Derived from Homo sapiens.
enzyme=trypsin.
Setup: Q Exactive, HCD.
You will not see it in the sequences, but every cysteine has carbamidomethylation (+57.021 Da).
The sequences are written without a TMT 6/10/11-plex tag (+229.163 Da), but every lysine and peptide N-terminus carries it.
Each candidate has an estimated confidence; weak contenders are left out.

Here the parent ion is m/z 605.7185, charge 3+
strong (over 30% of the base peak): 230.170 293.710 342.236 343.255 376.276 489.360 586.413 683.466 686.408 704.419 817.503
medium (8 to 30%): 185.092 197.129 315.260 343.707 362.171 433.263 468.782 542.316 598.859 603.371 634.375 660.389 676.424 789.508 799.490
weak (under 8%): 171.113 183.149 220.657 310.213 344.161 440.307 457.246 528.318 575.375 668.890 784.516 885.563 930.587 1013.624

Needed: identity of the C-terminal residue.
K, that is, lysine.

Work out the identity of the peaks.
y4 (683.466), y3 (586.413), b4 (704.419), b1 (343.255), y1 (376.276), b5 (817.503), cleaved tag (230.170), b4-H2O (686.408), y4++ (342.236), y3++ (293.710), y2 (489.360), b3 (603.371), a1 (315.260), a5 (789.508), b5-H2O (799.490), a4 (676.424), internal PYT (362.171), b6 (930.587), b7-H2O (1013.624), y5 (784.516), internal PYT-H2O (344.161), a3 (575.375), b2 (440.307), y6 (885.563)

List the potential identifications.
1) LPYTIITTPPLK (prob. 99%)

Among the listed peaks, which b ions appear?
b1, b2, b3, b4, b5 and b6.

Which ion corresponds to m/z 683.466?
At m/z 683.466: y4, corresponding to the last 4 residues (PPLK), charge 1+.

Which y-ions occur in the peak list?
y1, y2, y3, y4, y5 and y6.